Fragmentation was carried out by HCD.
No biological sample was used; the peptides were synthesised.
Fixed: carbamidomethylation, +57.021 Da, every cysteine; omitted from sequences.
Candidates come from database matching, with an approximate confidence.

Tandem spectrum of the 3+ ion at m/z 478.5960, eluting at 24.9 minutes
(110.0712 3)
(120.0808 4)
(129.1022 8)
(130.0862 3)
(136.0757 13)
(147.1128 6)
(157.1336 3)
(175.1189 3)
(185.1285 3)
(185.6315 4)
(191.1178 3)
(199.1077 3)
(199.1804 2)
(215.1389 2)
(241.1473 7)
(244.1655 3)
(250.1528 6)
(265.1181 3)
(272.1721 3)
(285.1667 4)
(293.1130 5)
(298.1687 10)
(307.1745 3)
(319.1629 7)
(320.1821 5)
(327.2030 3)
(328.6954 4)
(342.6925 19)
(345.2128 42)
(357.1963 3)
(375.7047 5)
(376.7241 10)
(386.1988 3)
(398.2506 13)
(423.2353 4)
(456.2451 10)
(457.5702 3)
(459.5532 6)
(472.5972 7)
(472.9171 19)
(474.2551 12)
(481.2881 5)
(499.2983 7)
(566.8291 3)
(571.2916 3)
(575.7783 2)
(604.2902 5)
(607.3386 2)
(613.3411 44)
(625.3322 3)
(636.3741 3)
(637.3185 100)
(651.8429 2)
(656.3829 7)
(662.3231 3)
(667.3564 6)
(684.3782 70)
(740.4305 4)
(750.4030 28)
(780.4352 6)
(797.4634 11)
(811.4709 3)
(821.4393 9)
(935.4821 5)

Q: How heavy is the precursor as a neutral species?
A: 1432.766 Da, obtained as 3 × (m/z − 1.00728).

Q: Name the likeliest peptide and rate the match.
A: RQITNALYEPTK
Est. probability: 99%
Alternatives: n/a

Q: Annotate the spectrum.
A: 147.1128 = y1+ | 345.2128 = y3+ | 474.2551 = y4+ | 637.3185 = y5+ | 319.1629 = y5++ | 750.4030 = y6+ | 375.7047 = y6++ | 821.4393 = y7+ | 935.4821 = y8+ | 285.1667 = b2+ | 398.2506 = b3+ | 499.2983 = b4+ | 250.1528 = b4++ | 613.3411 = b5+ | 307.1745 = b5++ | 684.3782 = b6+ | 342.6925 = b6++ | 797.4634 = b7+ | 129.1022 = y1-H2O+ | 130.0862 = y1-NH3+ | 327.2030 = y3-H2O+ | 456.2451 = y4-H2O+ | 191.1178 = b3-NH3++ | 481.2881 = b4-H2O+ | 241.1473 = b4-H2O++ | 298.1687 = b5-H2O++ | 667.3564 = b6-NH3+ | 780.4352 = b7-NH3+ | 656.3829 = a6+ | 472.5972 = precursor-H2O+++ | 472.9171 = precursor-NH3+++ | 157.1336 = int AL-CO | 185.1285 = int AL | 199.1077 = int PT | 215.1389 = int IT | 265.1181 = int YE-CO | 293.1130 = int YE | 136.0757 = Y immonium

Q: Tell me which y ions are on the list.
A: y1, y3, y4, y5, y6, y7 and y8.

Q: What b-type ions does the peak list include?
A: b2, b3, b4, b5, b6 and b7.